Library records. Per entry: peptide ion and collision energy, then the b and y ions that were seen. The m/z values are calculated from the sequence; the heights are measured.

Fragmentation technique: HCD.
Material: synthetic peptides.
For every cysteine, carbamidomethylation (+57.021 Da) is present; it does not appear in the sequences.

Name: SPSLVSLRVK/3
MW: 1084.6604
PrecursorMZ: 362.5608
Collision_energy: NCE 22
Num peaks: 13
147.113 2 y1
185.092 30 b2
272.124 2 b3
301.703 7 y5++
351.237 24 y6++
385.208 4 b4
402.282 4 y3
407.779 13 y7++
451.295 100 y8++
499.821 43 y9++
515.366 4 y4
602.398 24 y5
701.467 15 y6

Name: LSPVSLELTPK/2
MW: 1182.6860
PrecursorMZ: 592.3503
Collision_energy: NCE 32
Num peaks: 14
147.113 8 y1
201.123 18 b2
244.166 40 y2
298.176 1 b3
345.213 15 y3
397.245 3 b4
458.297 6 y4
492.292 100 y9++
535.808 6 y10++
587.340 8 y5
700.424 7 y6
787.456 75 y7
886.524 23 y8
983.577 32 y9

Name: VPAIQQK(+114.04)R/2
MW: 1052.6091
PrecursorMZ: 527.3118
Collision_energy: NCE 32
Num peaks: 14
175.119 3 y1
197.128 9 b2
268.166 10 b3
381.250 2 b4
393.733 2 y5++
417.257 4 y2
429.251 2 y6++
477.778 100 y7++
509.308 1 b5
545.315 12 y3
673.374 34 y4
786.458 24 y5
857.495 38 y6
954.548 14 y7

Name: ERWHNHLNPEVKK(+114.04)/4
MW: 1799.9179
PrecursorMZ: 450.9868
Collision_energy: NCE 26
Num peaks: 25
131.081 3 y1++
244.663 4 y3++
261.156 6 y1
305.148 2 b4++
357.711 12 y5++
362.170 4 b5++
363.178 29 b8+++
389.251 5 y2
395.528 2 b9+++
430.699 23 b6++
438.543 8 b10+++
487.241 19 b7++
488.319 10 y3
514.264 1 b12+++
539.804 3 y8++
544.263 100 b8++
557.966 6 y12+++
609.289 6 b4
706.845 8 b11++
714.414 8 y5
723.332 4 b5
770.892 6 b12++
860.391 3 b6
973.475 1 b7
1087.518 1 b8

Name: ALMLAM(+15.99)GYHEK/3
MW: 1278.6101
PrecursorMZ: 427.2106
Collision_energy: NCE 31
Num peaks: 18
147.113 19 y1
185.128 74 b2
207.111 3 y3++
276.155 17 y2
316.169 22 b3
390.671 24 y6++
413.214 31 y3
426.189 58 y7++
429.253 3 b4
482.731 45 y8++
500.290 2 b5
548.252 27 y9++
576.278 6 y4
604.794 3 y10++
633.299 70 y5
780.334 49 y6
851.372 100 y7
964.456 25 y8